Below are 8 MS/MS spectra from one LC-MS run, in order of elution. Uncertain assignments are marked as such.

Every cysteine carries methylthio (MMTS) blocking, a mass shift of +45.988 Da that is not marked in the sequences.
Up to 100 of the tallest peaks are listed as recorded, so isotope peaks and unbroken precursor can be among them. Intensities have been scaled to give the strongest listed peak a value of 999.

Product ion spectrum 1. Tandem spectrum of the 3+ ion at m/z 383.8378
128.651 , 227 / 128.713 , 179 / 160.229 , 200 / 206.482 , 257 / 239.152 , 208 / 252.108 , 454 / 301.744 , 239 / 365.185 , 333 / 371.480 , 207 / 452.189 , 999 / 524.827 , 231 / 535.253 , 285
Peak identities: 452.189 (b4); 252.108 (b2); 365.185 (y3); 535.253 (y5-CH4SO)
Putative IDs:
- NHAEVSM[Oxidation]AM[Oxidation]K [tentative, 55%]

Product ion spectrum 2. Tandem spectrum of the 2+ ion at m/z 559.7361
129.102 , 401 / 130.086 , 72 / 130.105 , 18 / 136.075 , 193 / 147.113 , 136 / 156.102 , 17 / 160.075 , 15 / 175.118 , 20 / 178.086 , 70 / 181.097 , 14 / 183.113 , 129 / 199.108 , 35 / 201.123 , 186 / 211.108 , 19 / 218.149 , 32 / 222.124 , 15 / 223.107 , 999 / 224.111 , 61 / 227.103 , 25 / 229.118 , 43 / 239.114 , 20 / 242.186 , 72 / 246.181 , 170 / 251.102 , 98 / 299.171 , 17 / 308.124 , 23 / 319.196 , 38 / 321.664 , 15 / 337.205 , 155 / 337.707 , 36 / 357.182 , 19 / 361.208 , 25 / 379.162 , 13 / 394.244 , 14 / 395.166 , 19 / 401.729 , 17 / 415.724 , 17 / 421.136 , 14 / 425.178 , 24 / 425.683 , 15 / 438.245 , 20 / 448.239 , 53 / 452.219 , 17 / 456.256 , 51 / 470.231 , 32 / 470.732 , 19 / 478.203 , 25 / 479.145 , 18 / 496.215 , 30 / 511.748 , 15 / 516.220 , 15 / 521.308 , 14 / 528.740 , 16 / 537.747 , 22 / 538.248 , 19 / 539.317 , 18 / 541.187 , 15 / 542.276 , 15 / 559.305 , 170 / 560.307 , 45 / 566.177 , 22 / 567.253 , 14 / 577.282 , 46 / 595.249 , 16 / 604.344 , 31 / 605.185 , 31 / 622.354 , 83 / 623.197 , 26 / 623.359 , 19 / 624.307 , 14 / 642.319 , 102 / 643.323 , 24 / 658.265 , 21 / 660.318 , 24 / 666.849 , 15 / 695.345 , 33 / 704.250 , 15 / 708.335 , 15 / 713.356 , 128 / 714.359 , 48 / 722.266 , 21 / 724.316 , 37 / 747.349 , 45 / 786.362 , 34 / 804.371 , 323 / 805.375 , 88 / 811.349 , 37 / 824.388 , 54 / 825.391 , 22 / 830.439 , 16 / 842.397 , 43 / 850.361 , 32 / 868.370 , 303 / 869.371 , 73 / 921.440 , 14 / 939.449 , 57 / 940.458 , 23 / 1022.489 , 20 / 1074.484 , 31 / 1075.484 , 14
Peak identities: 223.107 (a2); 129.102 (y1-H2O); 804.371 (y8-CH4SO); 868.370 (y8); 136.075 (Y immonium); 246.181 (y2); 147.113 (y1); 251.102 (b2); 805.375 (y8-CH4SO isotope); 869.371 (y8 isotope); 130.086 (y1-NH3); 224.111 (a2 isotope); 448.239 (y4); 577.282 (y5); 747.349 (y7-CH4SO); 724.316 (y6); 811.349 (y7); 850.361 (y8-H2O); 361.208 (y3); 660.318 (y6-CH4SO); 308.124 (b3); 479.145 (internal M[Oxidation]ESD); 130.105 (y1-H2O isotope); 516.220 (y9++); 421.136 (internal GSM[Oxidation]E)
Putative IDs:
- SYGSM[Oxidation]ESDVK [firm, 99%]
Modified residues: oxidation on M5 | Taxon: Marchantia polymorpha

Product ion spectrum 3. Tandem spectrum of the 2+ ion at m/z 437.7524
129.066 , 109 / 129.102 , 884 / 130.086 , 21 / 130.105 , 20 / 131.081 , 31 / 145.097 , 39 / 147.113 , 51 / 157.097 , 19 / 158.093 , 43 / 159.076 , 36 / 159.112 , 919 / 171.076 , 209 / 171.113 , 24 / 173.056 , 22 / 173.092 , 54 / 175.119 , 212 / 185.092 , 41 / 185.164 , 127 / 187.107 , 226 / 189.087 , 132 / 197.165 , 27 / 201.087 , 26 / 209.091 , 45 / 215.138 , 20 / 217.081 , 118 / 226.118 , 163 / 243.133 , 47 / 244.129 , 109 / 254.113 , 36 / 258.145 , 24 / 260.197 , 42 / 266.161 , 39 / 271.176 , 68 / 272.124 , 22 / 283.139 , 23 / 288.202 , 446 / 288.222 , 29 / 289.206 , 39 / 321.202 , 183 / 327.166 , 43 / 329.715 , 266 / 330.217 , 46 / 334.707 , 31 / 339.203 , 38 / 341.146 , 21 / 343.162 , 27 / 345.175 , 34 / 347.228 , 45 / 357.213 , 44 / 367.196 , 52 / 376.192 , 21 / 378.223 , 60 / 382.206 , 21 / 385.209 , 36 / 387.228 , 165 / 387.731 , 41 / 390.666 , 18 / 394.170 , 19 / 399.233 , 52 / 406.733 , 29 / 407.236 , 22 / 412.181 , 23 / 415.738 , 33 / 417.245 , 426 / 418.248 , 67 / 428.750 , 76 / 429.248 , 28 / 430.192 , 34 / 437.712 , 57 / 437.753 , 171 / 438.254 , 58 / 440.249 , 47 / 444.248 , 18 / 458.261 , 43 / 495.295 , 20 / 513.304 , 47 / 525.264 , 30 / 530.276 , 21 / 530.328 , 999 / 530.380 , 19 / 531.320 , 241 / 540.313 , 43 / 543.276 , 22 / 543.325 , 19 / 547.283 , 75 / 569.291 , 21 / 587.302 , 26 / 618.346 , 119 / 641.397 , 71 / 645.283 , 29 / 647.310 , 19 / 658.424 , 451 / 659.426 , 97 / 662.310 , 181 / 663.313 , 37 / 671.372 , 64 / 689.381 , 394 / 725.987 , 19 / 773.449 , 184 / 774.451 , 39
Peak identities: 530.328 (y4); 658.424 (y5); 288.202 (y2); 417.245 (y3); 329.715 (y5++); 175.119 (y1); 773.449 (y6); 321.202 (y5-NH3++); 437.753 (parent++); 387.228 (y6++); 189.087 (a2); 217.081 (b2); 244.129 (internal DK); 659.426 (y5 isotope); 428.750 (parent-H2O++); 641.397 (y5-NH3); 271.176 (y2-NH3); 418.248 (y3 isotope); 378.223 (y6-H2O++); 438.254 (parent++ isotope); 399.233 (y3-H2O); 243.133 (internal LE); 513.304 (y4-NH3); 440.249 (b4-H2O); 330.217 (y5++ isotope); 357.213 (internal DKL); 327.166 (b3-H2O); 158.093 (y1-NH3); 458.261 (b4); 387.731 (y6++ isotope); 289.206 (y2 isotope); 774.451 (y6 isotope); 345.175 (b3); 429.248 (parent-H2O++ isotope); 587.302 (b5); 569.291 (b5-H2O); 215.138 (internal LE-CO)
Putative IDs:
- TDKLEIR [good, 95%]
Modified residues: none | Taxon: Marchantia polymorpha

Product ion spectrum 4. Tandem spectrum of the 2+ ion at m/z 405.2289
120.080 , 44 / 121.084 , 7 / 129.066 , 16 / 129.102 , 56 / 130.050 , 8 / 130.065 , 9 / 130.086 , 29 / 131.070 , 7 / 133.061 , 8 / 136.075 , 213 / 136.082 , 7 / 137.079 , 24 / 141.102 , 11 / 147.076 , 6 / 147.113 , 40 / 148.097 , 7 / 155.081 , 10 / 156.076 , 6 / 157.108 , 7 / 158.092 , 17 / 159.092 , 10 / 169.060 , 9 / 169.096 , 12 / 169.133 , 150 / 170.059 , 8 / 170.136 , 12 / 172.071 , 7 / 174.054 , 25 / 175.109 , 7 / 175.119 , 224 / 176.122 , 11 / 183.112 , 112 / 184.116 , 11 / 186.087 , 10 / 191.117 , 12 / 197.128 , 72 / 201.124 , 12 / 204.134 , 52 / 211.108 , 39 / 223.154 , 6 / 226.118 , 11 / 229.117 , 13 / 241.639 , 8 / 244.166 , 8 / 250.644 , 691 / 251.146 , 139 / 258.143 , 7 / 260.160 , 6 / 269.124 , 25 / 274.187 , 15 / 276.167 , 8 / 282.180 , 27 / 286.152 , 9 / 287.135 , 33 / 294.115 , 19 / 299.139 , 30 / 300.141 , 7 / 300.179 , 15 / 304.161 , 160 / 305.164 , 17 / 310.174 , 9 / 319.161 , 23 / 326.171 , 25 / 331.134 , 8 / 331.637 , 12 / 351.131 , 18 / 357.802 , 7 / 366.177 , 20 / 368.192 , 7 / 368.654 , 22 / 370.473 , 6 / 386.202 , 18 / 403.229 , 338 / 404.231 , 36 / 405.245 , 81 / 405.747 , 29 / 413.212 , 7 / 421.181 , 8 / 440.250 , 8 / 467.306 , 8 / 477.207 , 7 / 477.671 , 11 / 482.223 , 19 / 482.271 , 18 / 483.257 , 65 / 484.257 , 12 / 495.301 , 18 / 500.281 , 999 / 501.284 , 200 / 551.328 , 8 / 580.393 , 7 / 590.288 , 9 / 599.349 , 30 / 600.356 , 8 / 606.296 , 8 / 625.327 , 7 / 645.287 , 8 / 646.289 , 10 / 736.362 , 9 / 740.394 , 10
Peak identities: -
Putative IDs: not identified

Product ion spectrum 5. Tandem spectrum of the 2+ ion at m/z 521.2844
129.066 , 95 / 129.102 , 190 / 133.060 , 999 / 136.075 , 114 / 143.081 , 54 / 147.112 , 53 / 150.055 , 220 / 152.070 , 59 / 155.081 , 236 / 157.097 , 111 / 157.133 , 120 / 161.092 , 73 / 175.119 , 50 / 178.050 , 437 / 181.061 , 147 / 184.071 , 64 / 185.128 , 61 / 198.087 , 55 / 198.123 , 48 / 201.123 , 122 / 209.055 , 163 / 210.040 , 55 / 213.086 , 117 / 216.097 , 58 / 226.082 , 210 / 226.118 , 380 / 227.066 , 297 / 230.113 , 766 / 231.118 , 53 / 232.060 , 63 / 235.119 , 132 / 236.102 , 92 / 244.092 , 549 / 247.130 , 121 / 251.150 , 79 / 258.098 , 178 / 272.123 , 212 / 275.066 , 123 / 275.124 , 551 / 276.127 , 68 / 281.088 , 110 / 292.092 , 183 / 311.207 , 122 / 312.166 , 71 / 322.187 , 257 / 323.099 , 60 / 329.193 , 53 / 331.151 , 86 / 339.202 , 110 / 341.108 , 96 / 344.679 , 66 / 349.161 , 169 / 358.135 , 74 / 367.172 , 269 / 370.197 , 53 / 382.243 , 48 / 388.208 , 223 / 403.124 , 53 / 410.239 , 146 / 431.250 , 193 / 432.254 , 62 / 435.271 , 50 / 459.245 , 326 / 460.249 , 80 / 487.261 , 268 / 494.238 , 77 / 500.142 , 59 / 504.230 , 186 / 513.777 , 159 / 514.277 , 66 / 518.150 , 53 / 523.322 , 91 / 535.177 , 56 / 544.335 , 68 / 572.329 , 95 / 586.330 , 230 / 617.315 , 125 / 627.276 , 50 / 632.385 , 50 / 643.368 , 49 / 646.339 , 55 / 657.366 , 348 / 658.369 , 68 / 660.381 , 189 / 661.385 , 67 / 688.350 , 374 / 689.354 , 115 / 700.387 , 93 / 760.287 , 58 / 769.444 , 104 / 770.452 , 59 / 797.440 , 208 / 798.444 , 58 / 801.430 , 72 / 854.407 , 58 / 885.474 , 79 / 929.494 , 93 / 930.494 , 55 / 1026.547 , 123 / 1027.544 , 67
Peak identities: 657.366 (y7); 487.261 (y5); 586.330 (y6); 272.123 (b3); 129.102 (a2); 157.097 (b2); 885.474 (y9); 312.166 (y3-NH3); 658.369 (y7 isotope); 329.193 (y3); 175.119 (y1)
Putative IDs:
- GVDIAVGTPGR [good, 85%]
Modified residues: none

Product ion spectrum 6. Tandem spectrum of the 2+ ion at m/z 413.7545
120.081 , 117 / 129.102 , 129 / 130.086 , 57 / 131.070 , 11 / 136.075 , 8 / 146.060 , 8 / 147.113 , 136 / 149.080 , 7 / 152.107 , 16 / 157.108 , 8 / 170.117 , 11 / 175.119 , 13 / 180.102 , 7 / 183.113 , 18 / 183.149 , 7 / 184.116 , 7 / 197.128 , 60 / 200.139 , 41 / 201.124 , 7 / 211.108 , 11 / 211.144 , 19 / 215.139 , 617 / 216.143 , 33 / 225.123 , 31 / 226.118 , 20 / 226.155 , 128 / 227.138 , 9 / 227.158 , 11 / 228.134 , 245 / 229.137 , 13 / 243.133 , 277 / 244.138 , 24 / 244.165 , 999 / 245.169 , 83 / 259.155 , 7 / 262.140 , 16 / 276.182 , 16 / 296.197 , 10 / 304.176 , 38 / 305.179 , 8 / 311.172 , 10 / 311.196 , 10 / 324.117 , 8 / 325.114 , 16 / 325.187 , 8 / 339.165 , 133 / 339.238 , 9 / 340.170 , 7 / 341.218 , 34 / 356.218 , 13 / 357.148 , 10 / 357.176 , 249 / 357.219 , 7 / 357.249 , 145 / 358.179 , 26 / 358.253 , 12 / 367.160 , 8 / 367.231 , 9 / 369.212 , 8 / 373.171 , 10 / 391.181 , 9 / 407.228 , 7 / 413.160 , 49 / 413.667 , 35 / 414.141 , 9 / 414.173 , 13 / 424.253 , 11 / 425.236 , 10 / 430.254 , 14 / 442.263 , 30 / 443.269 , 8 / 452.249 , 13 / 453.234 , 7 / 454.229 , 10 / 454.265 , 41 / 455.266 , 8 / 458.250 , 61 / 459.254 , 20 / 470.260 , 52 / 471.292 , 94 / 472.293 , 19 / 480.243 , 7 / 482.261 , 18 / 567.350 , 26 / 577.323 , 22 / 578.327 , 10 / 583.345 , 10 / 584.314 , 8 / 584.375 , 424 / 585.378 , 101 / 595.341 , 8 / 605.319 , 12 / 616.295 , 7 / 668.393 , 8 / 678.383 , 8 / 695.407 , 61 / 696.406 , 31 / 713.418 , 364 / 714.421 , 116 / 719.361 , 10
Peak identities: 215.139 (a2); 584.375 (y5); 243.133 (b2); 357.249 (y3); 147.113 (y1); 129.102 (y1-H2O); 585.378 (y5 isotope); 471.292 (y4); 130.086 (y1-NH3); 470.260 (b4); 454.265 (y4-NH3); 341.218 (internal ILN); 216.143 (a2 isotope); 225.123 (b2-H2O); 442.263 (a4); 567.350 (y5-NH3); 244.138 (b2 isotope); 472.293 (y4 isotope); 452.249 (b4-H2O); 356.218 (b3); 358.253 (y3 isotope); 339.238 (y3-H2O); 443.269 (a4 isotope); 325.187 (internal LNP); 455.266 (y4-NH3 isotope); 453.234 (b4-NH3); 357.219 (b3 isotope)
Putative IDs:
- EILNPIK [tentative, 40%]
- IELNPIK [speculative, 10%]
- EILNIPK [speculative, 5%]
The order of two neighbouring residues is in doubt.

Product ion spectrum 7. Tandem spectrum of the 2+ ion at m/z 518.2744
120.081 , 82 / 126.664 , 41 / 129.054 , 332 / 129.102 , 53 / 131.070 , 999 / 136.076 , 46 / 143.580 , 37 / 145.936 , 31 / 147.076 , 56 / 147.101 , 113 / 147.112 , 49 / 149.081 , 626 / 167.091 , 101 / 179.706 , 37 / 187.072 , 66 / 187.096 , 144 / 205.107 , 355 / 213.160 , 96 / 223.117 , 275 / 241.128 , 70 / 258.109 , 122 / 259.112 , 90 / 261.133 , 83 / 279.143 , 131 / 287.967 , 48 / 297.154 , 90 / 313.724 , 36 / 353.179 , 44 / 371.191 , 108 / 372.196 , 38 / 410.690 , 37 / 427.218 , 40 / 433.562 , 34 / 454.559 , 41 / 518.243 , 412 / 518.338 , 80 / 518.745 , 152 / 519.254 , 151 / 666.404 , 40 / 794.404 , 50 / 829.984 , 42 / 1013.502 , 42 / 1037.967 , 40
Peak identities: -
Putative IDs: not identified

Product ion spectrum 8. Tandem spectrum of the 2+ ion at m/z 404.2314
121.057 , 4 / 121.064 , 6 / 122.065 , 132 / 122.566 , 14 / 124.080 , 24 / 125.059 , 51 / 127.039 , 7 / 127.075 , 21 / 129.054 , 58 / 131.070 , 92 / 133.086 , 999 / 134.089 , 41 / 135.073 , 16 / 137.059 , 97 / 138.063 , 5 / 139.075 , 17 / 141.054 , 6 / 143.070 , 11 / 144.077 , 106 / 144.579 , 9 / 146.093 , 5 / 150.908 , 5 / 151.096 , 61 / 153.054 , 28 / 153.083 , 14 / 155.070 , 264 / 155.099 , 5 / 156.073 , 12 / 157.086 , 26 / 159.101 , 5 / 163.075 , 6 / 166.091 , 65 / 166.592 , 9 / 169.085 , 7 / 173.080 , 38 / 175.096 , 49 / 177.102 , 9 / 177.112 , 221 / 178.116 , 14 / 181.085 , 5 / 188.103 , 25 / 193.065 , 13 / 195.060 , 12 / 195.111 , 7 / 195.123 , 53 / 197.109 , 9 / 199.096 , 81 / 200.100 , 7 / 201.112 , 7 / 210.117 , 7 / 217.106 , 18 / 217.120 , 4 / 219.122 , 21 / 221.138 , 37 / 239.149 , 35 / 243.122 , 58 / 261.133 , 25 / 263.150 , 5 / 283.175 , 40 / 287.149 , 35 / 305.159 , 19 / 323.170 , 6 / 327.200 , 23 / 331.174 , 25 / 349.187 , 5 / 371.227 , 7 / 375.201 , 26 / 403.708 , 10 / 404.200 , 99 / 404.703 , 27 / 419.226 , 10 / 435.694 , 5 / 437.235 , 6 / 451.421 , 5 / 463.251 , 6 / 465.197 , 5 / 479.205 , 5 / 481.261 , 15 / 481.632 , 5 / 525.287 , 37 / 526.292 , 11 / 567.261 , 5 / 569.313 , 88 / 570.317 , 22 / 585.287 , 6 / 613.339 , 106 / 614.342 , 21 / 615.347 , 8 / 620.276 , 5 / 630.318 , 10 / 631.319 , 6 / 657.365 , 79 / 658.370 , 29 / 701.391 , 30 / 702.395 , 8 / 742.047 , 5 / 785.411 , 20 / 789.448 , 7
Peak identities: -
Putative IDs: none found

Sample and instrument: The material is from Marchantia polymorpha. The proteins were cleaved with trypsin. Measured on Orbitrap Exploris 480 (HCD).